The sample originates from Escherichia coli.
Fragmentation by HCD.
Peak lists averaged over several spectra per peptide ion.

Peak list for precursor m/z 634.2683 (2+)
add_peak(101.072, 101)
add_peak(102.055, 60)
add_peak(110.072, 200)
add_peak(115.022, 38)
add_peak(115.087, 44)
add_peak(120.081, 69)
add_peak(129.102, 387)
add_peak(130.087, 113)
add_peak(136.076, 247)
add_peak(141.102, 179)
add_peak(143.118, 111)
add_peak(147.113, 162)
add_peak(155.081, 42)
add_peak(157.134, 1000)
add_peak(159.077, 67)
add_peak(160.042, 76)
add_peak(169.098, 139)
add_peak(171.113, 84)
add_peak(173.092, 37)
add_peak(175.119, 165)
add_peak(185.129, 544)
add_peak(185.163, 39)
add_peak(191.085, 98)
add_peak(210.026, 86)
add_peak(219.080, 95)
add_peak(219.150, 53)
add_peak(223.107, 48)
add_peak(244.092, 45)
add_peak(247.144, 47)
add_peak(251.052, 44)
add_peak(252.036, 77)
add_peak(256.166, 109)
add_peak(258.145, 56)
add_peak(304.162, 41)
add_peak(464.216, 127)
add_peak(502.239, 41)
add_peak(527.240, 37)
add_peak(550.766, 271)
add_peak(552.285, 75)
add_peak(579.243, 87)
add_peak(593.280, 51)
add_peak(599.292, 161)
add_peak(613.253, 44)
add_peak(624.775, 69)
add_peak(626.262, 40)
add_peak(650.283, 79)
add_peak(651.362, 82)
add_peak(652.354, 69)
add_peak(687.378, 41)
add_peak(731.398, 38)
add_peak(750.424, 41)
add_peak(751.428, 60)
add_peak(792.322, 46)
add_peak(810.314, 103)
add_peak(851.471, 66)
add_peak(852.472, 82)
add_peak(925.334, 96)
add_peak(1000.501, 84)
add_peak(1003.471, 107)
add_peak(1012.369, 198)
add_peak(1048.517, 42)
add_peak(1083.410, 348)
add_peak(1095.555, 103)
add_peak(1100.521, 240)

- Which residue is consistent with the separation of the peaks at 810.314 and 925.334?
  Delta = 115.020; match: aspartate (D) (residue mass 115.027).

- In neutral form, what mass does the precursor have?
  1266.522 Da, calculated as (m/z − 1.00728) × 2.

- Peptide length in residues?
  Residue count: 12.

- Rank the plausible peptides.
  AIASDC[+57.0215]ADGMT[+27.9949]K (0.99)

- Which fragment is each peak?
  y1	147.113
y4	464.216
y5	579.243
y6	650.283
y7	810.314
y8	925.334
y9	1012.369
y10	1083.410
b2	185.129
b3	256.166
y1-H2O	129.102
y1-NH3	130.087
y2-H2O	258.145
a2	157.134
AS internal	159.077
ADG internal	244.092

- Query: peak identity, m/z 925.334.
  The ion y8 accounts for m/z 925.334: the last 8 residues (DCADGMTK), charge 1+.

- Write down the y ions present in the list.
  y1, y4, y5, y6, y7, y8, y9 and y10.

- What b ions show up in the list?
  b2 and b3.